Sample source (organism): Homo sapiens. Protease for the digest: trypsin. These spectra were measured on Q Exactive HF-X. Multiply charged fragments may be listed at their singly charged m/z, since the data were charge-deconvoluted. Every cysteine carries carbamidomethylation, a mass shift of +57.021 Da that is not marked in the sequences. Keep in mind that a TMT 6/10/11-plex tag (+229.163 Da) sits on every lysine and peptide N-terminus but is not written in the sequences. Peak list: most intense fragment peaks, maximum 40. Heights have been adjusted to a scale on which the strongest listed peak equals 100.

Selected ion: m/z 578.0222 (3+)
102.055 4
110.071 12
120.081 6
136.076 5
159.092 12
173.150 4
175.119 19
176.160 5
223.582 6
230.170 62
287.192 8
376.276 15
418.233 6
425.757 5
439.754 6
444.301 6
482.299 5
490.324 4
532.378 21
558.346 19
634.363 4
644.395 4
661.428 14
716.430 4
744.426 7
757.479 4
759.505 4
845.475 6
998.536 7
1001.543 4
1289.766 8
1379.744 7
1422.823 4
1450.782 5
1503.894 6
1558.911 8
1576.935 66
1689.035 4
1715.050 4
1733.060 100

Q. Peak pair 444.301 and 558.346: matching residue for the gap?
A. The difference is 114.045, which corresponds to asparagine (N), residue mass 114.043.

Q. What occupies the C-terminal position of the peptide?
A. Residue: arginine (R).

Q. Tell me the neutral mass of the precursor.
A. Evaluating 3 × (m/z − 1.00728) gives 1731.045 Da.

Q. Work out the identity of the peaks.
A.
175.119,y1 +R
532.378,y2 +K
444.301,b2 +TI
558.346,b3 +N
744.426,b4 +W
845.475,b5 +T
644.395,y3-NH3
757.479,y4-NH3
716.430,a4
102.055,immonium E
159.092,immonium W
230.170,intact tag

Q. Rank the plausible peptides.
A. TINWTLLEKR
Match probability: 0.99
Not ruled out: none close

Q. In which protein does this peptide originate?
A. Protein kinase C delta type (PRKCD, Q05655), residues 605 to 614.

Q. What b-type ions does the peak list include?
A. b2, b3, b4 and b5.

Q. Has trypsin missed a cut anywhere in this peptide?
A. The sequence shows 1: after K9.

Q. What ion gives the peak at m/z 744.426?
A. m/z 744.426 is due to b4, that is, the first 4 residues (TINW), charge 1+.